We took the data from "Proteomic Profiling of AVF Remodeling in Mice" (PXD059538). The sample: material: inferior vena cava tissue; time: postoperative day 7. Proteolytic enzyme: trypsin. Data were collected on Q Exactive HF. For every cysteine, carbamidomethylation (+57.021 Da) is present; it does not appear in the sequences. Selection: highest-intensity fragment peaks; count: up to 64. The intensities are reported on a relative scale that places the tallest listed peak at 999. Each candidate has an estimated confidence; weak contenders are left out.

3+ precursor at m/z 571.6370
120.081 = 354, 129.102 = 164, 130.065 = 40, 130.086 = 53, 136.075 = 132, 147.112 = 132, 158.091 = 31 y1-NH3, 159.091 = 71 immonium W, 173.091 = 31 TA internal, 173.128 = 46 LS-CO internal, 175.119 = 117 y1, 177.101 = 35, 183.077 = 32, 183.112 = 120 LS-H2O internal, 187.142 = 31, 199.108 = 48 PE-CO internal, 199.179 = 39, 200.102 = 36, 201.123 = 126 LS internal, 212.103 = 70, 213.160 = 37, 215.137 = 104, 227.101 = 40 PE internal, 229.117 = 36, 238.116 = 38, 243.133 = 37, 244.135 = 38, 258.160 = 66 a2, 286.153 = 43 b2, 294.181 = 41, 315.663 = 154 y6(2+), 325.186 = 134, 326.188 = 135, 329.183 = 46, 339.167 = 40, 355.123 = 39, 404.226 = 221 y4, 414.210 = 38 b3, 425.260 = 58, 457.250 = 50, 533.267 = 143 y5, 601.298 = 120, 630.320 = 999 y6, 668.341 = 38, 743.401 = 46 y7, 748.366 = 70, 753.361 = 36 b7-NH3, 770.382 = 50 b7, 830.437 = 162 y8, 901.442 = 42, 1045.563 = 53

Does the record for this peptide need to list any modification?
Negative.

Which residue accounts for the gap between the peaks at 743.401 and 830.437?
The gap is 87.036, which matches serine (S), residue mass 87.032.

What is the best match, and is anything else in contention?
WVQGEGILSLPEGTAR, 99%

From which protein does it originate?
Polyunsaturated fatty acid lipoxygenase ALOX12 (Alox12, P39655), residues 99 to 114.

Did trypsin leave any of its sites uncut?
None present.